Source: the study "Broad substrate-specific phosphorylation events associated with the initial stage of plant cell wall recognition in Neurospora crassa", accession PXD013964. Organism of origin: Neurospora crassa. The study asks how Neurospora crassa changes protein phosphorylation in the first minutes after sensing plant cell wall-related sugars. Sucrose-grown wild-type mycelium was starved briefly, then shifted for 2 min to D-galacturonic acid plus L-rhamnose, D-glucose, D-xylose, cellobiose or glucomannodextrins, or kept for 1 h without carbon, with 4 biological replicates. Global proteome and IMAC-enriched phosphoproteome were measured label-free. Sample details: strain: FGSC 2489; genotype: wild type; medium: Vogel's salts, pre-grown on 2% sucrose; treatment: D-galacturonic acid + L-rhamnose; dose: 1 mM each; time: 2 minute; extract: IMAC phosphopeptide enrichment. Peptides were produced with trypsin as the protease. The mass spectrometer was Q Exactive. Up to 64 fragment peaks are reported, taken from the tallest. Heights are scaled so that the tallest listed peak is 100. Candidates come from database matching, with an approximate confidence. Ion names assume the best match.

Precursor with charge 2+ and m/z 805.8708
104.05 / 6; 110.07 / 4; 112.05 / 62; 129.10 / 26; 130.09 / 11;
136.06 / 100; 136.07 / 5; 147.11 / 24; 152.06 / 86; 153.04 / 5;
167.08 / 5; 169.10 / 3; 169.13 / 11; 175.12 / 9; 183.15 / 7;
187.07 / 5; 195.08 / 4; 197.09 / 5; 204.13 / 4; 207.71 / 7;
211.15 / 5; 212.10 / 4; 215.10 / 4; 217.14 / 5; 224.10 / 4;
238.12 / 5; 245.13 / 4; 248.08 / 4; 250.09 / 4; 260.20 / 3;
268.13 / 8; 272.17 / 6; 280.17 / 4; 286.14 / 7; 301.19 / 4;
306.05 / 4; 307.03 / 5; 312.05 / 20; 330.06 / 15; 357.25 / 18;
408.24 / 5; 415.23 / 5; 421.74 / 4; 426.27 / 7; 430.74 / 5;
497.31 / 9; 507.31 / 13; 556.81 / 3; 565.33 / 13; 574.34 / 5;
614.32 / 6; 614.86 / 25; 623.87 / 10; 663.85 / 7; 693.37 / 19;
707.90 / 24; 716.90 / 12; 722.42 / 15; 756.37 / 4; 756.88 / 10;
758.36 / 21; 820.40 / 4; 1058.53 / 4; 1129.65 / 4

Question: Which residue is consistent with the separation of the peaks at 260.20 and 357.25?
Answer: Here the gap is 97.05, a match for proline (P) with its residue mass of 97.05.

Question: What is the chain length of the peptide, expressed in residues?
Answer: It has 14 residues.

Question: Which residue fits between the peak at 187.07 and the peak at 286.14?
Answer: The match is valine (V): gap 99.07, residue mass 99.07.

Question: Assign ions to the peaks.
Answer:
- 129.10: y1-H2O
- 130.09: y1-NH3
- 147.11: y1
- 187.07: b2
- 260.20: y2
- 268.13: b3-H2O
- 286.14: b3
- 357.25: y3
- 426.27: y4-H3PO4
- 497.31: y5-H3PO4
- 614.32: y11-H3PO4++
- 663.85: y12-H3PO4++
- 693.37: b7-H3PO4
- 722.42: y7-H3PO4
- 756.88: parent-H3PO4++
- 820.40: y7

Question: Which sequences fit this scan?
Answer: ADVPART[Phospho]PQAS[Phospho]PLK (very high, 99%)

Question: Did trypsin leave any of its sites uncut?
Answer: The sequence shows 1: after R6.

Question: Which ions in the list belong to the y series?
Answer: y1, y2, y3 and y7.

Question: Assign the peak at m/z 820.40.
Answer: m/z: 820.40 | Ion: y7 | Description: the last 7 residues (PQASPLK), charge 1+

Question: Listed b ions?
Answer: b2 and b3.